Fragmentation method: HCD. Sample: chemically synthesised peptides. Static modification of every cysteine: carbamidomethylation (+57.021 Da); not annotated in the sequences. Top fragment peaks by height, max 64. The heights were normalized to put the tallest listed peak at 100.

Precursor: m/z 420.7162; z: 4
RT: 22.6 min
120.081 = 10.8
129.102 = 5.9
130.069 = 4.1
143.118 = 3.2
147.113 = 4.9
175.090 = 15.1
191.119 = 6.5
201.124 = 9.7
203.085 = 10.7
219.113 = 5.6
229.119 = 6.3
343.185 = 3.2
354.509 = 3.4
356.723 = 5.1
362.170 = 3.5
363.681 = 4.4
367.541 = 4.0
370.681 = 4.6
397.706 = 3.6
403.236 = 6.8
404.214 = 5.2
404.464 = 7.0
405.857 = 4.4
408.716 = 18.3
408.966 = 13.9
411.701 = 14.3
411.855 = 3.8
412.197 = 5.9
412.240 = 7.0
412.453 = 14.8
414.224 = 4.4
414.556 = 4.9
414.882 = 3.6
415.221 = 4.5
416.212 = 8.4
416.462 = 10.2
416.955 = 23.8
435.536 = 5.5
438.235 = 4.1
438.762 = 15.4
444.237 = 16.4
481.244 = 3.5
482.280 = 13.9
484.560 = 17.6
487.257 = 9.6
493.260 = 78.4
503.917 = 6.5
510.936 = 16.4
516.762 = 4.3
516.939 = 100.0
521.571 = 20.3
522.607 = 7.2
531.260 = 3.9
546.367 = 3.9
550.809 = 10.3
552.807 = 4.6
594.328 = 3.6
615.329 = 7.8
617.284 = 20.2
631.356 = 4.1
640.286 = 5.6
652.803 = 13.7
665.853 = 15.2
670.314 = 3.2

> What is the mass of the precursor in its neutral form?
Subtract 1.00728 from the m/z and multiply the result by 4: 1678.836 Da.

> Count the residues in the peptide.
Peptide length = 14 residues.

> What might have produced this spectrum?
MAFTEHSPLTPHRR
Estimated probability: 0.99

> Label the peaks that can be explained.
120.081: F immonium
175.090: a2
191.119: internal AF-CO
203.085: b2
219.113: internal AF
367.541: y9 3+
416.212: parent-H2O 4+
416.462: parent-NH3 4+
438.762: y7 2+
444.237: y11 3+
482.280: y8 2+
493.260: y12 3+
516.939: y13 3+
550.809: y9 2+
615.329: y10 2+
665.853: y11 2+